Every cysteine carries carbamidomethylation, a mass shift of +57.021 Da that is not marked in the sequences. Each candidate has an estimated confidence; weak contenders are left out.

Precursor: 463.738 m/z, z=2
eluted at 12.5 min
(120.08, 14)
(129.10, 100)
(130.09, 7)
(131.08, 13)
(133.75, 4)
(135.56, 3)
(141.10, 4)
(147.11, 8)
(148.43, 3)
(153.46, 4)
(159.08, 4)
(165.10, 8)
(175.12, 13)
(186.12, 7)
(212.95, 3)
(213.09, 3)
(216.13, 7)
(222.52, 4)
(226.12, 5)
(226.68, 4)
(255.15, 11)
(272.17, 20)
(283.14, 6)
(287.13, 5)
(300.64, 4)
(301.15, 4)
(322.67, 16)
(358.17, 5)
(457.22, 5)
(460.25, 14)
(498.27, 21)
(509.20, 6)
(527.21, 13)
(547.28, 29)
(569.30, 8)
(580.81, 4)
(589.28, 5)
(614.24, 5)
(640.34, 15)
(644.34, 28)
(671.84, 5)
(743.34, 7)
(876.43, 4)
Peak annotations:
175.12,y1 +R
272.17,y2 +P
498.27,y4 +PE
569.30,y5 +A
640.34,y6 +A
159.08,b2 +SA
287.13,b3 +Q
358.17,b4 +A
255.15,y2-NH3
131.08,a2
Proposed peptide: SAQAAPEPR
Conf.: 0.99
Lower-ranked matches: -
Molecular formula: C38H63N13O14 | Calculated monoisotopic mass: 925.4617 Da | Matched intensity: 25% | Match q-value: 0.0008 | Observed mass: 925.461 Da | Residues the ladder does not order: S1-A2, P6-E7

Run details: The sample was obtained from Homo sapiens. Experimental condition: strain: LNCaP; material: nuclear lysate. Digest: trypsin. Acquisition: HCD on Orbitrap Exploris 480.